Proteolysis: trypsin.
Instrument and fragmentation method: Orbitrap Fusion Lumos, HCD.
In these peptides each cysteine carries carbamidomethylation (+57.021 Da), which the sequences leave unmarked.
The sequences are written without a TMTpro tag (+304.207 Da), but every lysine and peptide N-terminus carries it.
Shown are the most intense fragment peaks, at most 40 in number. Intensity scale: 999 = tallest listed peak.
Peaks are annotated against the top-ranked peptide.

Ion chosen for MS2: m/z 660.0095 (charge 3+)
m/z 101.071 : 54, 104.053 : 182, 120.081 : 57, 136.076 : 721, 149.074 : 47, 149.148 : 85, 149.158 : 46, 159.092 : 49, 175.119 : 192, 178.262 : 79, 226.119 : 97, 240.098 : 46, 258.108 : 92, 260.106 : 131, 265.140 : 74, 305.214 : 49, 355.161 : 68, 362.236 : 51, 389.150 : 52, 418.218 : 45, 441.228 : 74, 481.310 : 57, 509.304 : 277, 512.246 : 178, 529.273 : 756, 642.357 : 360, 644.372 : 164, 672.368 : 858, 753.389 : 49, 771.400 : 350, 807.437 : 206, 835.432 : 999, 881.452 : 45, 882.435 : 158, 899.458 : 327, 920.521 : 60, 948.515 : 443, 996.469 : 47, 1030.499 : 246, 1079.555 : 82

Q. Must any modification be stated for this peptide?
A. No, nothing to report.

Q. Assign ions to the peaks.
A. 175.119 [y1 +R], 529.273 [y4 +PQE], 265.140 [y4^2+], 642.357 [y5 +L], 771.400 [y6 +E], 899.458 [y7 +Q], 1030.499 [y8 +M], 362.236 [b1 +G], 509.304 [b2 +F], 672.368 [b3 +Y], 835.432 [b4 +Y], 948.515 [b5 +L], 1079.555 [b6 +M], 512.246 [y4-NH3], 753.389 [y6-H2O], 881.452 [y7-H2O], 882.435 [y7-NH3], 441.228 [y7-H2O^2+], 481.310 [a2], 644.372 [a3], 807.437 [a4], 920.521 [a5], 226.119 [int. PQ], 240.098 [int. QE-H2O], 258.108 [int. QE], 260.106 [int. MQ], 355.161 [int. PQE], 389.150 [int. MQE], 101.071 [immonium Q], 104.053 [immonium M], 120.081 [immonium F], 136.076 [immonium Y], 305.214 [cleaved tag]

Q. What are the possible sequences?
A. GFYYLMQELPQER
Certainty: high
Other contenders: none in contention

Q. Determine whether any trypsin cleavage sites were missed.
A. None.

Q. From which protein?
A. Long-chain specific acyl-CoA dehydrogenase, mitochondrial (Acadl, P51174), residues 280 to 292.